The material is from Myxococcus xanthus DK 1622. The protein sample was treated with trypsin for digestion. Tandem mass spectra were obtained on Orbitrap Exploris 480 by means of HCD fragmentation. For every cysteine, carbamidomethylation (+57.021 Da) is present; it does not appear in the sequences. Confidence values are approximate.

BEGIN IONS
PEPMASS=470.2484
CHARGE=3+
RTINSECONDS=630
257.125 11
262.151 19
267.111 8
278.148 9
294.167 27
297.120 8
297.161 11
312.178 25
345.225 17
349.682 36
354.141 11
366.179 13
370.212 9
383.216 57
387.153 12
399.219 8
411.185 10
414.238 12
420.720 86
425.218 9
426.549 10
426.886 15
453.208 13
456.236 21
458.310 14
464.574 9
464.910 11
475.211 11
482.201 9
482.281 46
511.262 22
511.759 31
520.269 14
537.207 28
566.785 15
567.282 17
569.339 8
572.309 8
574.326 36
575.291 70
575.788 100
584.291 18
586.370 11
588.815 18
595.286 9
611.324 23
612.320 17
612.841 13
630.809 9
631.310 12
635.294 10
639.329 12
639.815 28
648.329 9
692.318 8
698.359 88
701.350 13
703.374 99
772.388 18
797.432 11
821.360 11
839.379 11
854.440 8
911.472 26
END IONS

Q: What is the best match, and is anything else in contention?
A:
1. LQQQGGVSEVAHR | 99%

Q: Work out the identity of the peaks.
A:
mz,ion
257.125,internal-QQ
297.161,y5-18^2
312.178,y2
349.682,y6^2
370.212,b3
383.216,y3
399.219,y7^2
456.236,y9^2
464.574,prec-17^3
464.910,prec-17^3 M+1
482.281,y4
511.262,y10-18^2
511.759,y10-17^2
520.269,y10^2
575.291,y11-18^2
575.788,y11-17^2
584.291,y11^2
595.286,b6-17
611.324,y5
612.320,b6
639.329,y12-18^2
639.815,y12-17^2
648.329,y12^2
698.359,y6
797.432,y7
854.440,y8
911.472,y9
Likely co-fragmented peptide: RHPEDGEQLAVR, 3+, precursor 469.58. Ions: b2 294.167, y3 345.225, y4 458.310, y5 586.370, b5 635.294, b7 821.360